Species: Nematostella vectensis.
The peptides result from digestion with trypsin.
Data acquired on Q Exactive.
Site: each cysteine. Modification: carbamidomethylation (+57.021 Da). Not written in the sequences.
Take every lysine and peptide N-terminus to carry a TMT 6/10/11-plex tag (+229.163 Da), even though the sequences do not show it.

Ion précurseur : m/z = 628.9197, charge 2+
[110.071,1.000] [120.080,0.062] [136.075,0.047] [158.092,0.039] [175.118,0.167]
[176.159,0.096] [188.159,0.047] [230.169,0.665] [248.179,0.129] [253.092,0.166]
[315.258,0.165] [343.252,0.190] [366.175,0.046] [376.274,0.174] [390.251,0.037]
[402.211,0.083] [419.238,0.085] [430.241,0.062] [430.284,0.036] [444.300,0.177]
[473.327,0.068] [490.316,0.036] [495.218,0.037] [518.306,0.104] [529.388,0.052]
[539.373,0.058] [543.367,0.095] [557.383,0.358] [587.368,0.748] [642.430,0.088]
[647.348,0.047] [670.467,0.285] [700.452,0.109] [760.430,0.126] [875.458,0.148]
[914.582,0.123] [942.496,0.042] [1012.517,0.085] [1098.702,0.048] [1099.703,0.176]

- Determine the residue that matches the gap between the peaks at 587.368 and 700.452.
  Gap 113.084: leucine or isoleucine (L/I), residue mass 113.084.

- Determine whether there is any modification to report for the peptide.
  Nope.

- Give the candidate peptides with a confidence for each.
  * ITLIPNK (almost certain)

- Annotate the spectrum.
  tag ion = 230.169, a1 = 315.258, b1 = 343.252, y1 = 376.274, b2 = 444.300, y2 = 490.316, a3 = 529.388, b3-H2O = 539.373, b3 = 557.383, y3 = 587.368, b4 = 670.467, y4 = 700.452, y6 = 914.582